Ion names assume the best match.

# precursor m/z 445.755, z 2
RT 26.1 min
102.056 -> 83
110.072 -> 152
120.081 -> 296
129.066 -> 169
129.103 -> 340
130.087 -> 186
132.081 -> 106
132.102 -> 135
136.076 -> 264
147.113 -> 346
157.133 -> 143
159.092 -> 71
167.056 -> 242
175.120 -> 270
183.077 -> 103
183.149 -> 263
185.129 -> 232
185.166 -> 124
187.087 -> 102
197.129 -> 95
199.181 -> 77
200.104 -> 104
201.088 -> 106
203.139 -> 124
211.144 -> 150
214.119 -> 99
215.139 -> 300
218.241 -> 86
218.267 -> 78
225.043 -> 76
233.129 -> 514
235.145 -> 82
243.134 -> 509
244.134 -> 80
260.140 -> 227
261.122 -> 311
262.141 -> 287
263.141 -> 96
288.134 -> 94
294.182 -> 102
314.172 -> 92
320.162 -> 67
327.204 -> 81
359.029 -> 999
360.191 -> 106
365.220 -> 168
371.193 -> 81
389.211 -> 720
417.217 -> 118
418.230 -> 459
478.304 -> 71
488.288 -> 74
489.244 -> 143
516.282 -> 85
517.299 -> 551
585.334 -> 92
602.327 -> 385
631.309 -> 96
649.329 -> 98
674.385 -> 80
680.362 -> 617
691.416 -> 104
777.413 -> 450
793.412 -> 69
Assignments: 147.113 (y1 +K), 262.141 (y2 +D), 418.230 (y4 +GV), 517.299 (y5 +V), 680.362 (y6 +Y), 777.413 (y7 +P), 389.211 (y7^2), 211.144 (b2 +IP), 129.103 (y1-18), 130.087 (y1-17), 183.149 (a2), 320.162 (internal-YVG), 360.191 (internal-PYV), 371.193 (internal-VGVD), 516.282 (internal-PYVGV), 631.309 (internal-PYVGVD), 136.076 (imm(Y))
First choice: IPYVGVDK
Match confidence: confident
Modified residues: none | Elemental formula: C42H67N9O12 | Calculated mass: 889.4909 Da | Order not shown by the fragments: G5-V6

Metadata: The enzyme used for digestion was trypsin. Measurements were performed with Q Exactive as the instrument.